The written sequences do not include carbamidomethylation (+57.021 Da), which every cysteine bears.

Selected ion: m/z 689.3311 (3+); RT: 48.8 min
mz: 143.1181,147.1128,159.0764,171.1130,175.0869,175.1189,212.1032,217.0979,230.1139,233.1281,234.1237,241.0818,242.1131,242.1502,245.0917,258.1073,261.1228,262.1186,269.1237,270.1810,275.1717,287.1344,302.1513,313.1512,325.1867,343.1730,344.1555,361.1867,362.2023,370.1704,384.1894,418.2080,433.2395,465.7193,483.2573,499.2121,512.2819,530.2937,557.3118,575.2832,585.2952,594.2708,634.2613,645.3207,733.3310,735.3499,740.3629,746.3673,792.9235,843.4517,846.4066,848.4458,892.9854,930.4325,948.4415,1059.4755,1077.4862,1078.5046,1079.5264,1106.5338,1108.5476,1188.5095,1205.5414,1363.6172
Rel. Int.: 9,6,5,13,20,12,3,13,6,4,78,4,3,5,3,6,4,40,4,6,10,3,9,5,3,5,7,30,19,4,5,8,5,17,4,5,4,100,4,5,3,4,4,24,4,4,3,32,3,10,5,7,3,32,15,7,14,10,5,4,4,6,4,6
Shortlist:
  NFVGLATGTQEW(ox)TDPASGAK: very likely, 90%
Mods: oxidation on W12
Mass error: -1.8 ppm
Explained intensity: 76%
Cleavages seen: 14 of 19
Protein match: Peptidyl-prolyl cis-trans isomerase (fkpA, Q0RB00)
Identified fragments:
147.1128 y1
275.1717 y3
362.2023 y4
433.2395 y5
530.2937 y6
645.3207 y7
746.3673 y8
948.4415 y9
1077.4862 y10
1205.5414 y11
1363.6172 y13
262.1186 b2
361.1867 b3
418.2080 b4
512.2819 y6-18
930.4325 y9-18
465.7193 y9-18(2+)
1059.4755 y10-18
1188.5095 y11-17
594.2708 y11-18(2+)
245.0917 b2-17
343.1730 b3-18
234.1237 a2
143.1181 int(GL-28)
159.0764 int(TG)
171.1130 int(GL)
212.1032 int(TQ-18)
230.1139 int(TQ)
242.1502 int(GLA)
258.1073 int(QE)
269.1237 int(GTQ-18)
270.1810 int(VGL)
287.1344 int(GTQ)
313.1512 int(PASG)
384.1894 int(PASGA)

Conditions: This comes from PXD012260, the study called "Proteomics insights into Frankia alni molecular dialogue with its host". Sample source (organism): Frankia alni ACN14a. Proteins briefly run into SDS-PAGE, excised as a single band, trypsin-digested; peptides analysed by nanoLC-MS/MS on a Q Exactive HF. The sample: strain: ACN14a. Enzymatic digestion was performed using trypsin.